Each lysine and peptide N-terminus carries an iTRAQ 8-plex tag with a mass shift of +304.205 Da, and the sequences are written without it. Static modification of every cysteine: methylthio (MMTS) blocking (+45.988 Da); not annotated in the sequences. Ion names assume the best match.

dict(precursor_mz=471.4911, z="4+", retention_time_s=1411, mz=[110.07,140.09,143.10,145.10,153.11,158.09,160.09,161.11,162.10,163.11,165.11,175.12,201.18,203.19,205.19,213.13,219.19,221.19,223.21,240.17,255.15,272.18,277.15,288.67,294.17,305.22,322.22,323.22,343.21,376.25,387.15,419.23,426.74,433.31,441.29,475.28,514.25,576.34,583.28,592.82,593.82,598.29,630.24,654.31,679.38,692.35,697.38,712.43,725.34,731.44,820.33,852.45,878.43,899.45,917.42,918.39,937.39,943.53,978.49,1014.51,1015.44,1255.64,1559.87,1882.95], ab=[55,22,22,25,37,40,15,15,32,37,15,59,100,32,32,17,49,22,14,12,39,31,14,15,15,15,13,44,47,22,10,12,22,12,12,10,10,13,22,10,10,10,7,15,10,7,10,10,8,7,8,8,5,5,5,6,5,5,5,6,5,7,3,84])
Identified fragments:
m/z 175.12: y1+ +R
m/z 272.18: y2+ +P
m/z 343.21: y3+ +A
m/z 820.33: y7+
m/z 654.31: y11++
m/z 576.34: b2+ +RD
m/z 514.25: b10+++
m/z 158.09: y1-NH3+
m/z 583.28: y5-NH3+
m/z 426.74: b4-NH3++
m/z 598.29: b7-NH3++
m/z 1882.95: prec+
m/z 110.07: Imm-H
m/z 305.22: tag ion
Peptide candidates:
1) RDHRPPCAQEAPR - 90%
Mods: only the fixed ones
Chemical formula: C70[13C]7H127N28[15N]O22S2
Monoisotopic mass: 1881.9357 Da
Mass error: -0.2 ppm
Explained intensity: 33%
Protein's organism: Homo sapiens

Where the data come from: In terms of species, the sample is from Homo sapiens. Experimental condition: strain: Calu-3; material: cells. Digestion enzyme: trypsin. Acquisition was done on TripleTOF 5600.